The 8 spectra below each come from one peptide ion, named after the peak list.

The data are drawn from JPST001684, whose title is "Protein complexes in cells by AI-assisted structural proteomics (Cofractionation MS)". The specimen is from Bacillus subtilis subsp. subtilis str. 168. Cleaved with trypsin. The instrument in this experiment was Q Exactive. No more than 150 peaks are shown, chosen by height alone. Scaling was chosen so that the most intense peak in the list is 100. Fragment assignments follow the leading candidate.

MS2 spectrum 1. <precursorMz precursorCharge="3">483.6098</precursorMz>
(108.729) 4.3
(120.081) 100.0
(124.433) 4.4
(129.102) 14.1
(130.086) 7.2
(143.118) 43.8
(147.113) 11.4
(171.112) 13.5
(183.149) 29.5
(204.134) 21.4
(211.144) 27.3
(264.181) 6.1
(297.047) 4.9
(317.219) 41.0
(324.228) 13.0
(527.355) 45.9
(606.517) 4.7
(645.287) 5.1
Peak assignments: imm(F) at 120.081, y1-H2O at 129.102, y1-NH3 at 130.086, a2 at 143.118, y1 at 147.113, b2 at 171.112, int(IP-CO) at 183.149, y2 at 204.134, int(IP) at 211.144, y5²⁺ at 264.181, y3 at 317.219, int(IPI) at 324.228, y5 at 527.355, b6-NH3 at 645.287
Likeliest peptide: GIENTFFIPILGK, probability 90%
Formula: C70H109N15O18
Error: +0.0 ppm
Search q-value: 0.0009
Protein's organism: Bacillus subtilis

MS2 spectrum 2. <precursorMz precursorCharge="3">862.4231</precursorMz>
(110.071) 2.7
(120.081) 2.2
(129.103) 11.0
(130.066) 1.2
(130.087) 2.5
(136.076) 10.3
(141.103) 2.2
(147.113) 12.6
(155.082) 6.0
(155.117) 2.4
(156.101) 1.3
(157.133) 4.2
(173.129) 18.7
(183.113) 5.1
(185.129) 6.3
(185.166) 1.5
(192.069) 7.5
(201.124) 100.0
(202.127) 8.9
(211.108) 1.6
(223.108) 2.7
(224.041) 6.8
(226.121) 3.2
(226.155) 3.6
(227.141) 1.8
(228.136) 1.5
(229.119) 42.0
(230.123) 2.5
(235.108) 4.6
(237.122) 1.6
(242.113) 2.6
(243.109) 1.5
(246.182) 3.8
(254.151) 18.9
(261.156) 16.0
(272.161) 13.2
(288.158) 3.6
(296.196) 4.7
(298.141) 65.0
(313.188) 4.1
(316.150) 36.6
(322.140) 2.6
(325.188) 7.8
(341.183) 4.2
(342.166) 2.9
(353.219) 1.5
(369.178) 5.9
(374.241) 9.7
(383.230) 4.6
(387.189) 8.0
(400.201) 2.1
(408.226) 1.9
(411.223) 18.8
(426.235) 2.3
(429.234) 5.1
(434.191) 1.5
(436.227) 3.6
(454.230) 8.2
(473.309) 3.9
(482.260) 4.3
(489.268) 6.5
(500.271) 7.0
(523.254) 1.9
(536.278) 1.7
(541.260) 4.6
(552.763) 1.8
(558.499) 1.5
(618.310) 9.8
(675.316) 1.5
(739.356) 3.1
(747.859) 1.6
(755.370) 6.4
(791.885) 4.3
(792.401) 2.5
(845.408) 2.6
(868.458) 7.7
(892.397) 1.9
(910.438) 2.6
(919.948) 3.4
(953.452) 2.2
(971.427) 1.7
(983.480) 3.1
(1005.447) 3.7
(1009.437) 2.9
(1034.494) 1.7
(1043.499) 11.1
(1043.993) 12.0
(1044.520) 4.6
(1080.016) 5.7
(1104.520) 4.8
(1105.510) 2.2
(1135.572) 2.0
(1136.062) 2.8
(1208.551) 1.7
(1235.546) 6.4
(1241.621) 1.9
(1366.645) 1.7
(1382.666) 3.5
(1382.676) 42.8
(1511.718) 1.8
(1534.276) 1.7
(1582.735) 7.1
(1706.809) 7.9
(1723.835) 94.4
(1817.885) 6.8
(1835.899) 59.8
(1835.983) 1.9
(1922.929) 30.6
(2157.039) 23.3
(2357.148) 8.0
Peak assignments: imm(H) at 110.071, y1-H2O at 129.103, y1-NH3 at 130.087, imm(Y) at 136.076, y1 at 147.113, int(PG) at 155.082, int(LA-CO) at 157.133, int(LA) at 185.129, a2 at 201.124, a2 13C at 202.127, b2-H2O at 211.108, int(IN) at 228.136, b2 at 229.119, b2 13C at 230.123, int(AY) at 235.108, int(SPG) at 242.113, int(PGV) at 254.151, y2 at 261.156, int(SLA) at 272.161, a3 at 288.158, b3-H2O at 298.141, b3 at 316.150, int(AYS) at 322.140, int(PGVA) at 325.188, int(SPGV) at 341.183, y3 at 374.241, int(PC[+71.0371]K) at 400.201, b4-H2O at 411.223, b4 at 429.234, int(PGVAE) at 454.230, b5-H2O at 482.260, y4 at 489.268, b5 at 500.271, y5 at 618.310, y6 at 755.370, y13²⁺ at 791.885, y7 at 868.458, y17-NH3²⁺ at 953.452, y8 at 983.480, y18-H2O²⁺ at 1034.494, y18²⁺ at 1043.499, y18²⁺ 13C at 1043.993, y11 at 1382.676, y12 at 1511.718, y16-H2O at 1817.885, y16 at 1835.899, y17 at 1922.929, y19 at 2157.039, y21 at 2357.148
Likeliest peptide: DLSLAYSPGVAEPC[+71.0371]KDIHEDINK, probability 90%
Protein's organism: Bacillus subtilis

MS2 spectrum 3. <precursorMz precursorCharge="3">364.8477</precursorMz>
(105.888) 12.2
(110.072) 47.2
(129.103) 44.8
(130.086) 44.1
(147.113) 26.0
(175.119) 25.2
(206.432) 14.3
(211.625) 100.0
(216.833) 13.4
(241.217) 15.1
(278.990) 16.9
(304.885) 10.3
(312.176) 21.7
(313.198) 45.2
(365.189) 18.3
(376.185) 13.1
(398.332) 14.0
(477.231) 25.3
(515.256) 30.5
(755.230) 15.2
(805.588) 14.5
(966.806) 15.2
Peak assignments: y1-H2O at 129.103, y1-NH3 at 130.086, y1 at 147.113, b3 at 313.198, y3 at 376.185, y4 at 477.231, b5 at 515.256
Likeliest peptide: RVGSDTTNDK, probability 99%
Formula: C42H73N15O19
Error: +0.5 ppm
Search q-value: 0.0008
Protein's organism: Bacillus subtilis

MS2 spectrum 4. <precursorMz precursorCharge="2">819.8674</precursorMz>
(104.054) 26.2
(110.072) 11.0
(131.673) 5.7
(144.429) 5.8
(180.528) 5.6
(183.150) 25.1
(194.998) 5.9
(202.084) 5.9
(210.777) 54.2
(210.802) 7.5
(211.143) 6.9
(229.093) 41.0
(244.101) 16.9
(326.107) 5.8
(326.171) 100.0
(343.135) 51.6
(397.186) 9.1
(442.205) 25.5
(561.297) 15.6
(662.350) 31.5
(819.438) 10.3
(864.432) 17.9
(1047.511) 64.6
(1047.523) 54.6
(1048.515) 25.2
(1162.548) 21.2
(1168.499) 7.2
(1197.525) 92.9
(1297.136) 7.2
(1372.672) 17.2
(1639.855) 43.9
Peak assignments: b2 at 229.093, b3-NH3 at 326.107, b3 at 343.135, b4 at 442.205, y9 at 1197.525
Likeliest peptide: NNNVPDWYIDSC[+71.0371]K, probability 90%
Protein's organism: Bacillus subtilis

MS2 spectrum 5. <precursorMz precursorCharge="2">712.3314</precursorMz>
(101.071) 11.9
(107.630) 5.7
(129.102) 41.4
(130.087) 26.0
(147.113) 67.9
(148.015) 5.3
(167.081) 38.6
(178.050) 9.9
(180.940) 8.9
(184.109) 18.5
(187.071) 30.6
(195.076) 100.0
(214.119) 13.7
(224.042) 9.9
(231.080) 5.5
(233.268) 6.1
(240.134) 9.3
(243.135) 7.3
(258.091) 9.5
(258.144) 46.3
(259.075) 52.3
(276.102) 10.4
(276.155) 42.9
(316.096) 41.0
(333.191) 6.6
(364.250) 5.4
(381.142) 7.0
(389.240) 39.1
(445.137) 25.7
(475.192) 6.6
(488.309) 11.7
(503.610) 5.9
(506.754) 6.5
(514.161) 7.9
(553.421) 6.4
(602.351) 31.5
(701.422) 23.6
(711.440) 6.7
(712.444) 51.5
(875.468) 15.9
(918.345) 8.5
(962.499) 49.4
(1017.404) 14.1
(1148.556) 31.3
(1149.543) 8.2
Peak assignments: a1 at 101.071, y1-H2O at 129.102, y1-NH3 at 130.087, y1 at 147.113, int(GE) at 187.071, int(VN) at 214.119, int(IE) at 243.135, b2-H2O at 258.091, y2-H2O at 258.144, b2-NH3 at 259.075, b2 at 276.102, y2 at 276.155, b3-NH3 at 316.096, y3 at 389.240, b4-NH3 at 445.137, y4 at 488.309, y5 at 602.351, y6 at 701.422, y7 at 875.468, b8-H2O at 918.345, y8 at 962.499, y10 at 1148.556
Likeliest peptide: QM[+15.9949]GESC[+71.0371]VNVIEK, probability 90%
Protein's organism: Bacillus subtilis

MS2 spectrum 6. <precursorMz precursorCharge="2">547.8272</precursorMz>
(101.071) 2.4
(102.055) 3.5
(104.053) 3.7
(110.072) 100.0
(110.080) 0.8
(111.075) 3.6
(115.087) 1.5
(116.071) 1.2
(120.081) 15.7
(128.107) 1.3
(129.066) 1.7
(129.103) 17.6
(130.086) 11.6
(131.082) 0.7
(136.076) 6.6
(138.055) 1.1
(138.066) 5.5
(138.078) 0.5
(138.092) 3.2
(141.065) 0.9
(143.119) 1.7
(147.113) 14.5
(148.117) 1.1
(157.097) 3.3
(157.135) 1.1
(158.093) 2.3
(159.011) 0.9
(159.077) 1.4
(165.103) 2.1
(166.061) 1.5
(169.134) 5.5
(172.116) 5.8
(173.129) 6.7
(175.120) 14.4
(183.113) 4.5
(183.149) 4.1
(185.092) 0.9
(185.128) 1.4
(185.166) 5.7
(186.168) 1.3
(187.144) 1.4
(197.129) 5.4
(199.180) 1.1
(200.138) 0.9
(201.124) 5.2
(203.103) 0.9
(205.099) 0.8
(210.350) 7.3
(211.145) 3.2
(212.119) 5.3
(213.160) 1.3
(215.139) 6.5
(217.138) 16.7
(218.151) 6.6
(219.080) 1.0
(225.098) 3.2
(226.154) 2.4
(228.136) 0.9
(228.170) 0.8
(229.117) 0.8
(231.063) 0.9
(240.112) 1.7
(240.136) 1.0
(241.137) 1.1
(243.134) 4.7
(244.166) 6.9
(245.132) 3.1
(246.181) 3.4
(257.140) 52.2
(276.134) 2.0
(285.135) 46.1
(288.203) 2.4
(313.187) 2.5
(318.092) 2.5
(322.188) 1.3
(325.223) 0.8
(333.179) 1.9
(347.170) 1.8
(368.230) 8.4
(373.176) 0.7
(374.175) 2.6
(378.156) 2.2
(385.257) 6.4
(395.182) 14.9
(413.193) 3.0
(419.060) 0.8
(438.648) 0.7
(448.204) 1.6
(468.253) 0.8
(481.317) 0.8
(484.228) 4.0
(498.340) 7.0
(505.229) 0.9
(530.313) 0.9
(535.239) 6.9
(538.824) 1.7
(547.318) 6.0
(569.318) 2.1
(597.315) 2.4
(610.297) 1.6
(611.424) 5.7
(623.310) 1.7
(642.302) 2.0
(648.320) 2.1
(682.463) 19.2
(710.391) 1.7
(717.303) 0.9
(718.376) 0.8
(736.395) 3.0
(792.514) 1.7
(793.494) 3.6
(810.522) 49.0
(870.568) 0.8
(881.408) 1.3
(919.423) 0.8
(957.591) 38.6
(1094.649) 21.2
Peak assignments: imm(Q) at 101.071, imm(H) at 110.072, imm(H) 13C at 111.075, imm(F) at 120.081, int(AI-CO) at 157.135, y1-NH3 at 158.093, y1 at 175.120, int(LP-CO) at 183.149, int(AI) at 185.128, int(LP) at 211.145, a2 at 257.140, int(FQ) at 276.134, b2 at 285.135, y2 at 288.203, int(QAI) at 313.187, int(FQA) at 347.170, y3-NH3 at 368.230, y3 at 385.257, b3-H2O at 395.182, b3 at 413.193, y4-NH3 at 481.317, b4 at 484.228, y4 at 498.340, p-H2O²⁺ at 538.824, a5 at 569.318, b5 at 597.315, y5 at 611.424, y6 at 682.463, b6 at 710.391, y7-NH3 at 793.494, y7 at 810.522, y8 at 957.591, p at 1094.649
Likeliest peptide: HFQAILPLR, probability 99%
Formula: C52H83N15O11
Error: +0.2 ppm
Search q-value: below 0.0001
Protein's organism: Bacillus subtilis

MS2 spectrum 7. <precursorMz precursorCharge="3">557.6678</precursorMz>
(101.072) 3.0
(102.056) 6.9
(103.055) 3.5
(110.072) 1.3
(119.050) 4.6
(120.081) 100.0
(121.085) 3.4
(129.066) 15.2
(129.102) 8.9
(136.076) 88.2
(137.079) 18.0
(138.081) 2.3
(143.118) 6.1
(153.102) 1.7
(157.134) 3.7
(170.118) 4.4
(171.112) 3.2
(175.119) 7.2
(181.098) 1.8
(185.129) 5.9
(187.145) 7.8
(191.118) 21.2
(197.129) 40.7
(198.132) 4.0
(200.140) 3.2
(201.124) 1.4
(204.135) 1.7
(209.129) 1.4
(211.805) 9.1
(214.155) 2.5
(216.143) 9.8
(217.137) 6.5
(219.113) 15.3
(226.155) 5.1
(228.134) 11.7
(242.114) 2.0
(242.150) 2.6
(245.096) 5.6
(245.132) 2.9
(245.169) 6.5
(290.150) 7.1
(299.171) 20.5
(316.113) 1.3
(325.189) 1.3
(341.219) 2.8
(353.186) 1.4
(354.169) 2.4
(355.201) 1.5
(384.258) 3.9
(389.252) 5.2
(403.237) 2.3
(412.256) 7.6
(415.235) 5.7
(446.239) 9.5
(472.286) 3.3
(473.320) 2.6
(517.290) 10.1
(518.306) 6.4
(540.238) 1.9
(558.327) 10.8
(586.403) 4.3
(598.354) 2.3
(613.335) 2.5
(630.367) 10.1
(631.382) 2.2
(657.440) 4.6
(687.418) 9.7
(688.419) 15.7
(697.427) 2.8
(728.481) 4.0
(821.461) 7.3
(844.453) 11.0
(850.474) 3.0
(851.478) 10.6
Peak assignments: imm(E) at 102.056, y1-H2O at 129.102, a2 at 187.145, b2-H2O at 197.129, b2-H2O 13C at 198.132, y2 at 204.135, y4 at 473.320, y5 at 586.403, y6 at 657.440, y7 at 728.481, b8 at 844.453
Likeliest peptide: TLGRLSSEVAAILRGK, probability 90%
Formula: C72H131N23O22
Error: -1.4 ppm
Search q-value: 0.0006
Protein's organism: Bacillus subtilis

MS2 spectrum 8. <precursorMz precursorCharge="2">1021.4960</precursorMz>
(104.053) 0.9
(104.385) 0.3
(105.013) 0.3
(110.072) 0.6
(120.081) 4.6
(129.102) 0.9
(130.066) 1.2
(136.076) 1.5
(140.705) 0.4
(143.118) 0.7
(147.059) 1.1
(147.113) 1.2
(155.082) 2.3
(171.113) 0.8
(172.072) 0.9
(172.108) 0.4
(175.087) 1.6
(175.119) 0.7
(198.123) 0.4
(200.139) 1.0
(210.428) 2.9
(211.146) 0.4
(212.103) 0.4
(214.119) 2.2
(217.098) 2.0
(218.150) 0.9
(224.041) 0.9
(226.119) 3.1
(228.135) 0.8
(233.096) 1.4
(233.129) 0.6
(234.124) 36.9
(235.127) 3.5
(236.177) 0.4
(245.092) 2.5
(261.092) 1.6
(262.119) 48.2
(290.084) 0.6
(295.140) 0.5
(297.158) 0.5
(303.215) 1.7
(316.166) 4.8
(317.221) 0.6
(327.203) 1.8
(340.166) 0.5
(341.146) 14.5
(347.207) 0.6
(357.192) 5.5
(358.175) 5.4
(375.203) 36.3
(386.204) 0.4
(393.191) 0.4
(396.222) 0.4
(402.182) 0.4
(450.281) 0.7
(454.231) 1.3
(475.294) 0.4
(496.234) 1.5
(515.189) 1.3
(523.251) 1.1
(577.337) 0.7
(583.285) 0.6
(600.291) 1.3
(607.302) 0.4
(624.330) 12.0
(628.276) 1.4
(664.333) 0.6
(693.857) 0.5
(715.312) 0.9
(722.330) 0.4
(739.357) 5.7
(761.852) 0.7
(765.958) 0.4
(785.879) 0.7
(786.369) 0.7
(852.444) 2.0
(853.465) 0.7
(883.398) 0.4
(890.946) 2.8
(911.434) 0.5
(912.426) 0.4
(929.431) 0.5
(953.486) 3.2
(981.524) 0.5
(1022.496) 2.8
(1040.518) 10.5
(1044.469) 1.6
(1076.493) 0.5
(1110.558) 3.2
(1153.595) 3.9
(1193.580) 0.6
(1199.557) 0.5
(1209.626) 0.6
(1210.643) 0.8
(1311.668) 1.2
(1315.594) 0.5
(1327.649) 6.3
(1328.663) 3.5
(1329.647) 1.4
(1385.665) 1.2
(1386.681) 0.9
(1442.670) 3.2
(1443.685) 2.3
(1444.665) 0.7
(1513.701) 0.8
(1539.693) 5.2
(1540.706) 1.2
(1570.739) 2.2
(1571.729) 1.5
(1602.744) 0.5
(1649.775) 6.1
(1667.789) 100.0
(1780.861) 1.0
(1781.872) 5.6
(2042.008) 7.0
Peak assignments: imm(F) at 120.081, y1-H2O at 129.102, y1 at 147.113, int(PG) at 155.082, int(LP) at 211.146, int(PGA) at 226.119, a2 at 234.124, a2 13C at 235.127, b2-NH3 at 245.092, b2 at 262.119, y2 at 303.215, int(PGAD) at 341.146, a3 at 347.207, b3-H2O at 357.192, b3-NH3 at 358.175, b3 at 375.203, y3 at 450.281, int(PGADC[+71.0371]) at 515.189, b6-NH3 at 583.285, y4-NH3 at 607.302, y4 at 624.330, int(PGADC[+71.0371]L) at 628.276, y10²⁺ at 664.333, y5-NH3 at 722.330, y5 at 739.357, y13²⁺ at 785.879, y6 at 852.444, y15²⁺ at 890.946, y7 at 953.486, y8 at 1040.518, y9 at 1153.595, y10 at 1327.649, y10 13C at 1328.663, y11 at 1442.670, y11 13C at 1443.685, y12 at 1513.701, y13 at 1570.739, y13 13C at 1571.729, y14-H2O at 1649.775, y14 at 1667.789, y15 at 1780.861
Likeliest peptide: NFLPGADC[+71.0371]LSTIDC[+71.0371]FRK, probability 90%
Protein's organism: Bacillus subtilis